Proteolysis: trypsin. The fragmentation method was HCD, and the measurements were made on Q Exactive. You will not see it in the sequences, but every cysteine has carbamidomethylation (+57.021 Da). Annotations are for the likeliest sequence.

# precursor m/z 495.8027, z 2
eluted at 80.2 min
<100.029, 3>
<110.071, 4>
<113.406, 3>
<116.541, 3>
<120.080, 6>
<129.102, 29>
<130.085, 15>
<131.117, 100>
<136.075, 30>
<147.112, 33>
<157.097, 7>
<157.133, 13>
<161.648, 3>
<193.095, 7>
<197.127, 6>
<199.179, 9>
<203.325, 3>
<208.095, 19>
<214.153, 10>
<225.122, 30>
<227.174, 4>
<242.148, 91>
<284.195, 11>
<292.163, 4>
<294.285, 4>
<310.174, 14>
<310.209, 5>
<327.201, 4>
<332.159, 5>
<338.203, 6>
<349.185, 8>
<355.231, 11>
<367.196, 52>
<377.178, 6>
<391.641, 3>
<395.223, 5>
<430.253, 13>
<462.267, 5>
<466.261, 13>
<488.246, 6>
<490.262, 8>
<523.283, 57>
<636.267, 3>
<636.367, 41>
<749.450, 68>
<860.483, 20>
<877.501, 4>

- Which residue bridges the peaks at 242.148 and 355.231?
  Peak-to-peak difference 113.083; matches leucine or isoleucine (L/I), residue mass 113.084.

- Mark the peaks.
  129.102 -> y(1)-18 | 130.085 -> y(1)-17 | 136.075 -> imm Y | 147.112 -> y(1) | 157.097 -> internal GV | 199.179 -> internal LI-28 | 214.153 -> a(2) | 225.122 -> b(2)-17 | 227.174 -> internal LI | 242.148 -> b(2) | 284.195 -> internal LIG | 292.163 -> y(2)-18 | 310.174 -> y(2) | 327.201 -> internal IGVG | 338.203 -> b(3)-17 | 349.185 -> y(3)-18 | 355.231 -> b(3) | 367.196 -> y(3) | 377.178 -> internal GVGY | 466.261 -> y(4) | 523.283 -> y(5) | 636.367 -> y(6) | 749.450 -> y(7) | 860.483 -> y(8)-17 | 877.501 -> y(8)

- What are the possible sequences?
  LQLIGVGYK
ID confidence: 99%
Other candidates: n/a

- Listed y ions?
  y1, y2, y3, y4, y5, y6, y7 and y8.

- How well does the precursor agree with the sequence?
  The error is -0.1 ppm, given a calculated m/z of 495.8028.

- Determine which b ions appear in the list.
  b2 and b3.

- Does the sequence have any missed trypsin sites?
  No missed sites.